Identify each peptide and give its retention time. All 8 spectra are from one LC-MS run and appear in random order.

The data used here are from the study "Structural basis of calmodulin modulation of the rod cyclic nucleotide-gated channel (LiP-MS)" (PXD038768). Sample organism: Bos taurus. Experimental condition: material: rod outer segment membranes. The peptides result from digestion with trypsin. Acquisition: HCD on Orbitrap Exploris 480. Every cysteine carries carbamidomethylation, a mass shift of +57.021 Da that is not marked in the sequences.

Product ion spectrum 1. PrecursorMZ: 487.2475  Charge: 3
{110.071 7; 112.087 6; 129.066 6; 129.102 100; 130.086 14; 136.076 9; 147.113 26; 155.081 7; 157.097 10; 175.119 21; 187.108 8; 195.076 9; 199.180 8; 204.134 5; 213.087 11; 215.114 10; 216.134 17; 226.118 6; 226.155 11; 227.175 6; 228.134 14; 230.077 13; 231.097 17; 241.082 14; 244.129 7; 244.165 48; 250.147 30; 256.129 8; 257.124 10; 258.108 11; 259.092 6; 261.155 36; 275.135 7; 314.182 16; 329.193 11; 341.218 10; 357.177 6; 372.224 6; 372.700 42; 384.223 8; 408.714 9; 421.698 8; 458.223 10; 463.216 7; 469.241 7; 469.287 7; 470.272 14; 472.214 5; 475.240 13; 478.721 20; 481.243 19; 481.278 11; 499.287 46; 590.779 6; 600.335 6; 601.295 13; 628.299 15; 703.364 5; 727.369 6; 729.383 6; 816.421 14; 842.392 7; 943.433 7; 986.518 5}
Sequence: EESKKEETPGTPK
Match confidence: 99%
Fragment assignments:
* 147.11 = y1
* 244.17 = y2
* 499.29 = y5
* 250.15 = y5^2
* 600.34 = y6
* 729.38 = y7
* 986.52 = y9
* 259.09 = b2
* 129.10 = y1-H2O
* 130.09 = y1-NH3
* 226.16 = y2-H2O
* 384.22 = y4-H2O
* 481.28 = y5-H2O
* 241.08 = b2-H2O
* 357.18 = b6-H2O^2
* 842.39 = b7-H2O
* 421.70 = b7-H2O^2
* 943.43 = b8-H2O
* 231.10 = a2
* 481.24 = prec-H2O^3
* 256.13 = internal TPG
Recorded at 13.5 min

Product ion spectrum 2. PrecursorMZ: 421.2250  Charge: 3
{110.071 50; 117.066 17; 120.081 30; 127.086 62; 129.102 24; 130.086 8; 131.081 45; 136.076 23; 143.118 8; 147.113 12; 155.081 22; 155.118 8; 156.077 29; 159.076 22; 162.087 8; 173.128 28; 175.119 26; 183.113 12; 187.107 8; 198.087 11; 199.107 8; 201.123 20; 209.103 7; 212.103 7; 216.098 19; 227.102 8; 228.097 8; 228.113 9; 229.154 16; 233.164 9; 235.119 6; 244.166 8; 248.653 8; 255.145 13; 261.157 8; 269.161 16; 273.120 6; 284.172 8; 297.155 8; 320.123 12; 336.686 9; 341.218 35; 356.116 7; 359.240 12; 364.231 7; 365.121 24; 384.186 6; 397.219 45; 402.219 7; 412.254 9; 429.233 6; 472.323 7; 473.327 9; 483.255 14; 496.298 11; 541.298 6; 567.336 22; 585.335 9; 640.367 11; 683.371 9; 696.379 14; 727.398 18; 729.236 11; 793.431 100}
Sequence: GPGGTVPEAHLAR
Match confidence: 99%
Fragment assignments:
* 175.12 = y1
* 359.24 = y3
* 496.30 = y4
* 248.65 = y4^2
* 567.34 = y5
* 284.17 = y5^2
* 696.38 = y6
* 793.43 = y7
* 397.22 = y7^2
* 402.22 = y12^3
* 155.08 = b2
* 212.10 = b3
* 127.09 = a2
* 198.09 = internal GGT-H2O
* 216.10 = internal GGT
* 110.07 = immonium H
Recorded at 41.1 min

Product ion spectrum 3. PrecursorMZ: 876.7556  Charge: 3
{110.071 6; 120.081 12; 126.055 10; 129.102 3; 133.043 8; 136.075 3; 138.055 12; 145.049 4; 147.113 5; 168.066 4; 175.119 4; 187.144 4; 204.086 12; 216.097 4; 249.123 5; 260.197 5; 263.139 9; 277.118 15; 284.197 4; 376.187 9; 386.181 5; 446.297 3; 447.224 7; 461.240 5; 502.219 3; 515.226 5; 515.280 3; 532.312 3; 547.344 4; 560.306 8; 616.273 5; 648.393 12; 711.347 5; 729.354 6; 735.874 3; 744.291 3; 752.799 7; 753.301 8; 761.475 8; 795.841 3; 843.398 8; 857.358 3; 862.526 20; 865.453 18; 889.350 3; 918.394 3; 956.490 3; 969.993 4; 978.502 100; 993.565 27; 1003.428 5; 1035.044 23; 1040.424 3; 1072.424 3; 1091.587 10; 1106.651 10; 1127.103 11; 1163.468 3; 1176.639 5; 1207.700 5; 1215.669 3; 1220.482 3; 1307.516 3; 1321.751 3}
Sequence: TFHETLNCCGSNTLMTLTTSVLK
Match confidence: 99%
Fragment assignments:
* 147.11 = y1
* 260.20 = y2
* 446.30 = y4
* 547.34 = y5
* 648.39 = y6
* 761.48 = y7
* 862.53 = y8
* 993.57 = y9
* 1106.65 = y10
* 1207.70 = y11
* 1321.75 = y12
* 249.12 = b2
* 386.18 = b3
* 515.23 = b4
* 616.27 = b5
* 729.35 = b6
* 843.40 = b7
* 1003.43 = b8
* 502.22 = b8^2
* 1163.47 = b9
* 1220.48 = b10
* 1307.52 = b11
* 129.10 = y1-H2O
* 711.35 = b6-H2O
* 752.80 = b13-H2O^2
* 110.07 = immonium H
* 120.08 = immonium F
* 133.04 = immonium C(cam)
* 753.30 = b13-H2O^2 M+1
Apparently also in the isolation window: FEVALLPEPCRTPGSLGAVSSALTR (3+, m/z 876.80): y1 175.12, b2 277.12, b3 376.19, b4 447.22, b5 560.31, y13 1215.67
Recorded at 117.6 min

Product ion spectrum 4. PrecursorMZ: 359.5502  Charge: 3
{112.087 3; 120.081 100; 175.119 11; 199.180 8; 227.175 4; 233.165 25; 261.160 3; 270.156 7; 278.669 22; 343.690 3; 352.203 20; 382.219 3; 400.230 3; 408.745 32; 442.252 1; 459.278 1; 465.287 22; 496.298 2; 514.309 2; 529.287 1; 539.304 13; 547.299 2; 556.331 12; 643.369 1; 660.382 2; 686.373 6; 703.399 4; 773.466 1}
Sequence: FLIFPQRR
Match confidence: 99%
Fragment assignments:
* 175.12 = y1
* 459.28 = y3
* 556.33 = y4
* 278.67 = y4^2
* 703.40 = y5
* 352.20 = y5^2
* 408.75 = y6^2
* 465.29 = y7^2
* 261.16 = b2
* 442.25 = y3-NH3
* 539.30 = y4-NH3
* 270.16 = y4-NH3^2
* 686.37 = y5-NH3
* 343.69 = y5-NH3^2
* 400.23 = y6-NH3^2
* 233.17 = a2
* 199.18 = internal LI-CO
* 227.18 = internal LI
* 382.22 = internal PQR
* 529.29 = internal FPQR
* 112.09 = immonium R-NH3
* 120.08 = immonium F
Recorded at 75.9 min

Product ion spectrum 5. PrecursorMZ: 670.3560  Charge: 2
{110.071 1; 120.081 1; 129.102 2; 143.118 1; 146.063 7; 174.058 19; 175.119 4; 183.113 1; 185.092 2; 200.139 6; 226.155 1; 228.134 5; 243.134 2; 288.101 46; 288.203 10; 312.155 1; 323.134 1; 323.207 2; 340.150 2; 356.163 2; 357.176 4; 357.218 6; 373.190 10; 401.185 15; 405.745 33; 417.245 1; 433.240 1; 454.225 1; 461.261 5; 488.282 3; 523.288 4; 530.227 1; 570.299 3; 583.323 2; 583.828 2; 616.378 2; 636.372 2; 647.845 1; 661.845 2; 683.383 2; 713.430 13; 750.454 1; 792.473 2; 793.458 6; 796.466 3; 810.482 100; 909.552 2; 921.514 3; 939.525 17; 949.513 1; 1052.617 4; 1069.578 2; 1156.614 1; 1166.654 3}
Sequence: (+42.01)-MNLEPPKAEIR
Match confidence: 99%
Fragment assignments:
* 175.12 = y1
* 288.20 = y2
* 417.25 = y3
* 488.28 = y4
* 616.38 = y5
* 713.43 = y6
* 357.22 = y6^2
* 810.48 = y7
* 405.75 = y7^2
* 939.53 = y8
* 1052.62 = y9
* 1166.65 = y10
* 583.83 = y10^2
* 174.06 = b1
* 288.10 = b2
* 401.19 = b3
* 530.23 = b4
* 792.47 = y7-H2O
* 793.46 = y7-NH3
* 921.51 = y8-H2O
* 461.26 = y8-H2O^2
* 146.06 = a1
* 373.19 = a3
* 661.85 = prec-NH3^2
* 200.14 = internal KA
* 226.16 = internal PK
* 228.13 = internal NL
* 243.13 = internal LE
* 323.21 = internal PPK
* 357.18 = internal NLE
* 523.29 = internal PPKAE
* 636.37 = internal PPKAEI
Recorded at 74.6 min

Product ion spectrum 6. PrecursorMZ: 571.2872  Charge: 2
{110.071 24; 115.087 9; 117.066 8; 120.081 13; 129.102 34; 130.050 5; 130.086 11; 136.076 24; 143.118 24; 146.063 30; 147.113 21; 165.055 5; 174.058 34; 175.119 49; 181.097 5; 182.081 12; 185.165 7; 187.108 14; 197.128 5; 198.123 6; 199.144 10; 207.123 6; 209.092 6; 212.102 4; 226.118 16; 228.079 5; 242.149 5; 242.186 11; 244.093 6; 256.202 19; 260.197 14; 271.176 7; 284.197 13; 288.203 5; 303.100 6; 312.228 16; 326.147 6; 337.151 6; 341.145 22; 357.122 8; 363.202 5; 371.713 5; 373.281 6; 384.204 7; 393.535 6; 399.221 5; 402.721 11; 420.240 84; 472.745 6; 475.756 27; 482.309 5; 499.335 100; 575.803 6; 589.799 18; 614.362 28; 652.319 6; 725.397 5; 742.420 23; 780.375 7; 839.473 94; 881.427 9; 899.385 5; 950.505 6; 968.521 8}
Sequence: (+42.01)-MEPQDPVKR
Match confidence: 99%
Fragment assignments:
* 175.12 = y1
* 499.34 = y4
* 614.36 = y5
* 742.42 = y6
* 371.71 = y6^2
* 839.47 = y7
* 420.24 = y7^2
* 968.52 = y8
* 174.06 = b1
* 303.10 = b2
* 482.31 = y4-NH3
* 725.40 = y6-NH3
* 363.20 = y6-NH3^2
* 950.51 = y8-H2O
* 475.76 = y8-H2O^2
* 146.06 = a1
* 197.13 = internal PV
* 198.12 = internal PQ-CO
* 226.12 = internal PQ
* 244.09 = internal QD
* 341.15 = internal PQD
Recorded at 44.1 min

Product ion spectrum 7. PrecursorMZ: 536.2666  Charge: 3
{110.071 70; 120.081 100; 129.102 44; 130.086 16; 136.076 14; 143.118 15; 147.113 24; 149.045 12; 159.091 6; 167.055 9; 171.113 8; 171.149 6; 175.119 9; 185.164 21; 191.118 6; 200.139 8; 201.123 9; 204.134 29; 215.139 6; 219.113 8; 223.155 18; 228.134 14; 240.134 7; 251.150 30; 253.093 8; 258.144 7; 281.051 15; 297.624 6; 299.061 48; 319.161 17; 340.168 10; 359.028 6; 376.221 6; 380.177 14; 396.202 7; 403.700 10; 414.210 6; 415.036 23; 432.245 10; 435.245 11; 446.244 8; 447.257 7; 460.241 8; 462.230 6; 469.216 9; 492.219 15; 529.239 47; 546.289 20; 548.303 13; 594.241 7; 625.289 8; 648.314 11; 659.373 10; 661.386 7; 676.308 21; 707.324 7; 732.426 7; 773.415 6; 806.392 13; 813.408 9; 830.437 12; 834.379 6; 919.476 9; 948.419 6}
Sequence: HLYDFTGNLNLDGK
Match confidence: 99%
Fragment assignments:
* 147.11 = y1
* 204.13 = y2
* 319.16 = y3
* 432.25 = y4
* 546.29 = y5
* 659.37 = y6
* 773.42 = y7
* 830.44 = y8
* 251.15 = b2
* 414.21 = b3
* 529.24 = b4
* 676.31 = b5
* 834.38 = b7
* 948.42 = b8
* 129.10 = y1-H2O
* 130.09 = y1-NH3
* 813.41 = y8-NH3
* 396.20 = b3-H2O
* 380.18 = b6-H2O^2
* 223.16 = a2
* 648.31 = a5
* 200.14 = internal NL-CO
* 228.13 = internal NL
* 110.07 = immonium H
* 120.08 = immonium F
* 136.08 = immonium Y
Recorded at 86.8 min

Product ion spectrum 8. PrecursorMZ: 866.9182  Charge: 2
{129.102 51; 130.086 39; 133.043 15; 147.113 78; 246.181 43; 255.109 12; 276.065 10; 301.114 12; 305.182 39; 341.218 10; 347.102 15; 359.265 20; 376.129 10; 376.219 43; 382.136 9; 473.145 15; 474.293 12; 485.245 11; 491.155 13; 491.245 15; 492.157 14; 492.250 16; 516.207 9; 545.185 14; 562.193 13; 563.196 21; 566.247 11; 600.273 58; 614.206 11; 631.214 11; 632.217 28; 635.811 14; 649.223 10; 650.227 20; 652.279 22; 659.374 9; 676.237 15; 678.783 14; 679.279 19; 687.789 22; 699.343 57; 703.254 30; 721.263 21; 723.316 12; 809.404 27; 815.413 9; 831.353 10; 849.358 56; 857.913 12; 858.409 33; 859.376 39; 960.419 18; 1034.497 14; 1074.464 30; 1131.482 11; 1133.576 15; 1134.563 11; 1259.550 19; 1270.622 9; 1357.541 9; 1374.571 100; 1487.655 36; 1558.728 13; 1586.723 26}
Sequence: DRVNDVCTNGQDLVK
Match confidence: 99%
Fragment assignments:
* 147.11 = y1
* 246.18 = y2
* 359.27 = y3
* 474.29 = y4
* 659.37 = y6
* 1034.50 = y9
* 809.40 = y14^2
* 485.25 = b4
* 600.27 = b5
* 699.34 = b6
* 859.38 = b7
* 960.42 = b8
* 1074.46 = b9
* 1131.48 = b10
* 566.25 = b10^2
* 1259.55 = b11
* 1374.57 = b12
* 687.79 = b12^2
* 1487.66 = b13
* 1586.72 = b14
* 129.10 = y1-H2O
* 130.09 = y1-NH3
* 255.11 = b2-NH3
* 1357.54 = b12-NH3
* 678.78 = b12-H2O^2
* 679.28 = b12-NH3^2
* 1558.73 = a14
* 857.91 = prec-H2O^2
* 858.41 = prec-NH3^2
* 301.11 = internal GQD
* 376.13 = internal CTN
* 133.04 = immonium C(cam)
Recorded at 48.0 min